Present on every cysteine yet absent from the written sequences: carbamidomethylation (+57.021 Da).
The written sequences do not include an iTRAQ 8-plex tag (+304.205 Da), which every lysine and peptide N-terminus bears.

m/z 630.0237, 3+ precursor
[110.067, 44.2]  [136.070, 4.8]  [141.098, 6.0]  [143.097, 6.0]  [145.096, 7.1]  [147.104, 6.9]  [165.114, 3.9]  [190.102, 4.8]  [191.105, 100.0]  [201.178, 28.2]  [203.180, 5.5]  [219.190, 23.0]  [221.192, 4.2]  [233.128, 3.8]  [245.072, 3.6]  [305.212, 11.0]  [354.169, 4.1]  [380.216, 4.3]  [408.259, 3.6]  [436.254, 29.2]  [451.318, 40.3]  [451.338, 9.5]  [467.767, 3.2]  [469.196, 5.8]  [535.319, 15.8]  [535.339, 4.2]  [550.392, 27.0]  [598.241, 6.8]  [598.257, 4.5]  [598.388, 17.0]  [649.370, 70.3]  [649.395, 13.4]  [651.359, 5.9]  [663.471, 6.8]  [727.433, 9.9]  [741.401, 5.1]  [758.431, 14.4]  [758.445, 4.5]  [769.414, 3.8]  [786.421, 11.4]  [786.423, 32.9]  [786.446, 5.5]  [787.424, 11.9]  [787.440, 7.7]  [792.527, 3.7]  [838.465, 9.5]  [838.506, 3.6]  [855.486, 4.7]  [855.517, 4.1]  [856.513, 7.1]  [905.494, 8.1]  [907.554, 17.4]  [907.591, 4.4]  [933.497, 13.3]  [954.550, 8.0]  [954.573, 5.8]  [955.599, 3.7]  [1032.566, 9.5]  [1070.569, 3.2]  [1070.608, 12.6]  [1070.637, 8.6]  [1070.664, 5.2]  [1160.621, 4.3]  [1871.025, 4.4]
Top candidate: unknown
Observed mass: 1887.049 Da

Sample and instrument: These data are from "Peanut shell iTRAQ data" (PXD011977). Species sampled: Arachis hypogaea. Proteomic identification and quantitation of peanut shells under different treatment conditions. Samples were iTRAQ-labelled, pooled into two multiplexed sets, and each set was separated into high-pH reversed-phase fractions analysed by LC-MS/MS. Recorded for this sample: run type: fraction series; material: shell; extract: high-pH reversed-phase peptide fraction; itraq channels: mixed treatment conditions. The protease used was trypsin. Mass spectrometer used: TripleTOF 5600.